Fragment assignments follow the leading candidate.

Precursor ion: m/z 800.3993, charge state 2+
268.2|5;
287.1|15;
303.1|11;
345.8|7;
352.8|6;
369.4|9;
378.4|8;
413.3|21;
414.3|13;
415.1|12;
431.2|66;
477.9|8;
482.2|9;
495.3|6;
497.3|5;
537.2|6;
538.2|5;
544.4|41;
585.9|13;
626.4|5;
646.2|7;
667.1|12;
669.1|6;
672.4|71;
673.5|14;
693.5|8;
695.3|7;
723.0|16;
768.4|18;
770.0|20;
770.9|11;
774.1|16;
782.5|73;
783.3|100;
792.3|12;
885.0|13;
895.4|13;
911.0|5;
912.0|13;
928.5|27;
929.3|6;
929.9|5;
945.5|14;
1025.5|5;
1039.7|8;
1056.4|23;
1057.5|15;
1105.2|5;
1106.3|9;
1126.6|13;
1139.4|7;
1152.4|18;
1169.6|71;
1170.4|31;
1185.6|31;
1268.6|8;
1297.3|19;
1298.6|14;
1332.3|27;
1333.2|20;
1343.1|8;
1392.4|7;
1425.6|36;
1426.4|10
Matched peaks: 268.2 = b_2, 303.1 = y_2, 413.3 = y_3-H2O, 431.2 = y_3, 544.4 = y_4, 667.1 = y_10++, 672.4 = y_5 or b_5, 783.3 = b_6-NH3 or y_6-NH3, 928.5 = y_7 or b_7, 1056.4 = b_8 or y_8, 1169.6 = b_9, 1185.6 = y_9, 1425.6 = b_11
Peptide: (+26.02)-LQM(+15.99)EQQQQLQQR, probability 90%
PTMs: an acetaldehyde adduct on the N-terminus and oxidation on M3; Error: +0.3 ppm; Intensity explained: 45%; Backbone bonds with an ion: 6 of 11; Protein match: Mitochondrial import receptor subunit TOM22 homolog (TOMM22, Q9NS69); Taxon: Homo sapiens

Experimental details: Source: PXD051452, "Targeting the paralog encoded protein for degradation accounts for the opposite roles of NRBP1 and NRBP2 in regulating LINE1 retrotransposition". The sample was taken from Homo sapiens. Conditions of this sample: strain: MCF-7; material: cells; extract: immunoprecipitate, in-gel trypsin digest. The proteins had been digested by trypsin. Low-resolution MS/MS; allow 0.5 m/z on fragment masses.